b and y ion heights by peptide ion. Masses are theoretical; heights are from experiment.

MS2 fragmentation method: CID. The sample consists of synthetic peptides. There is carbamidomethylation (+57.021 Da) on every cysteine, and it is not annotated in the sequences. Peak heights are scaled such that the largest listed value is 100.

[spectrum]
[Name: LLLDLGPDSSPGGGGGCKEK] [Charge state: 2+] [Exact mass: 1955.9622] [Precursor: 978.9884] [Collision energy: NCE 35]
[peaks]
340.259,2 b3
404.250,2 y3
455.286,25 b4
473.724,2 y10++
560.756,3 y12++
564.281,2 y4
568.370,10 b5
618.270,3 y13++
621.302,3 y5
625.392,14 b6
666.796,10 y14++
678.324,6 y6
695.307,34 y15++
722.445,2 b7
735.345,11 y7
751.849,90 y16++
792.367,9 y8
809.362,37 y17++
837.472,27 b8
841.414,4 b18++
849.388,13 y9
865.904,55 y18++
905.936,8 b19++
922.446,9 y19++
924.504,11 b9
946.441,100 y10
1011.536,9 b10
1033.473,24 y11
1108.589,2 b11
1120.505,91 y12
1165.610,3 b12
1222.631,3 b13
1235.532,4 y13
1332.585,60 y14
1336.674,3 b15
1389.606,85 y15
1393.696,1 b16
1502.690,16 y16
1553.726,2 b17
1617.717,6 y17
1681.821,1 b18
1730.801,1 y18
1810.864,2 b19

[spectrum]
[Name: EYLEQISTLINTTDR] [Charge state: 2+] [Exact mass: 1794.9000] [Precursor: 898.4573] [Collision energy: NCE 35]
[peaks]
290.146,2 y2
391.194,4 y3
406.197,3 b3
492.241,11 y4
510.770,6 y9++
535.240,4 b4
606.284,68 y5
631.341,3 y11++
663.298,10 b5
695.862,2 y12++
719.368,59 y6
752.404,9 y13++
776.383,35 b6
832.452,31 y7
833.936,5 y14++
863.415,17 b7
933.500,27 y8
964.462,13 b8
1020.532,100 y9
1077.546,27 b9
1133.616,28 y10
1190.630,32 b10
1261.675,21 y11
1304.673,7 b11
1390.717,9 y12
1405.721,7 b12
1503.801,2 y13
1621.796,2 b14

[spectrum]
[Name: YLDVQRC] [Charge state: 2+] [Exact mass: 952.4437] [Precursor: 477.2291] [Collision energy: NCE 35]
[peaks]
179.048,4 y1
277.155,30 b2
335.150,8 y2
388.208,1 b6++
392.182,17 b3
395.697,5 y6++
463.208,28 y3
491.250,4 b4
562.277,14 y4
619.309,3 b5
677.304,100 y5
775.410,9 b6
790.388,4 y6

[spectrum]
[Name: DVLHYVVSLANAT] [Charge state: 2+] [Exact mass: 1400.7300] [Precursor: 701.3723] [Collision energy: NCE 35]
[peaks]
305.146,3 y3
376.183,5 y4
457.243,3 b8++
489.267,3 y5
513.785,2 b9++
537.783,3 y10++
549.303,5 b10++
576.299,15 y6
594.325,2 y11++
606.325,9 b11++
628.309,10 b5
641.843,100 b12++
643.859,7 y12++
675.367,7 y7
727.377,7 b6
774.436,1 y8
826.446,23 b7
913.478,6 b8
937.499,1 y9
1026.562,7 b9
1097.599,12 b10
1211.642,3 b11

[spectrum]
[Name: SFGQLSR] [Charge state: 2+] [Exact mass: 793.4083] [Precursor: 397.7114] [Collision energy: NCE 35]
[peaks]
175.119,2 y1
235.108,33 b2
262.151,9 y2
292.129,3 b3
354.195,4 y6++
375.235,12 y3
420.188,5 b4
503.294,5 y4
533.272,4 b5
560.315,100 y5
620.304,2 b6

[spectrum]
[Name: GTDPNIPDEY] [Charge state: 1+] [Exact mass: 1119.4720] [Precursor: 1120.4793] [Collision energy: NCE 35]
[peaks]
485.199,1 b5
523.203,49 y4
598.283,100 b6
636.288,7 y5
695.336,1 b7
810.363,6 b8
847.383,35 y7
939.405,39 b9
962.410,10 y8